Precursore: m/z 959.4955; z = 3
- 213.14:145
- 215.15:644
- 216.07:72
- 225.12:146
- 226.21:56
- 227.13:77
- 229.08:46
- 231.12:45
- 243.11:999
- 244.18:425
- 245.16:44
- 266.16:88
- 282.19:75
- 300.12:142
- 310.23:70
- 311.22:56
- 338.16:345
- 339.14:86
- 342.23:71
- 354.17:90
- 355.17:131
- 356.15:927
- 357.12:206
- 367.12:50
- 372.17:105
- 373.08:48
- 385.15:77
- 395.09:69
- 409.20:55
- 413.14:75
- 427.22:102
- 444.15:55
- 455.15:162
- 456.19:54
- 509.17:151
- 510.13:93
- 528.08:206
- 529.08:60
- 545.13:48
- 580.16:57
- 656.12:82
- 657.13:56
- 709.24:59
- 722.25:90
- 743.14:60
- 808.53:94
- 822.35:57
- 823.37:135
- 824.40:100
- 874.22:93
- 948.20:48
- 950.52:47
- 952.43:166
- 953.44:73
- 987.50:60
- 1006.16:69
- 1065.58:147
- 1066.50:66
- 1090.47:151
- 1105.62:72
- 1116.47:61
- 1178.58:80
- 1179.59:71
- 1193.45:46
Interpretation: EILVPDSIDQSMIEQLLETNVHQPK - confident
PTMs: none
Chemical formula: C125H206N32O43S
Calculated mass: 2875.4637 Da
Precursor mass error: +0.3 ppm
Intensity explained: 59%
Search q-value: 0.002
Source protein: UvrABC system protein C (uvrC, P14951)
Protein positions: 305-329
Order not shown by the fragments: E1-I2, P5-D6, S7-Q15, N20-V21, Q23-K25
Interpreted peaks: 372.17 [y3 +QPK], 509.17 [y4 +H], 722.25 [y6 +NV], 823.37 [y7 +T], 952.43 [y8 +E], 1065.58 [y9 +L], 1178.58 [y10 +L], 1105.62 [y19^2], 243.11 [b2 +EI], 356.15 [b3 +L], 455.15 [b4 +V], 227.13 [y2-NH3], 354.17 [y3-H2O], 355.17 [y3-NH3], 225.12 [b2-H2O], 338.16 [b3-H2O], 215.15 [a2], 427.22 [a4], 357.12 [b3 isotope], 456.19 [b4 isotope], 953.44 [y8 isotope], 1066.50 [y9 isotope]

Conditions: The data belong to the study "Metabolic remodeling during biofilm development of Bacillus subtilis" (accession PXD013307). The material is from Bacillus subtilis subsp. subtilis NCIB 3610 = ATCC 6051 = DSM 10. Conditions of this sample: strain: NCIB 3610; material: pellicle biofilm cells; time: 32 h. Digestion: trypsin. Frag. method: HCD. Fragment masses are of low resolution, good to about 0.5 m/z.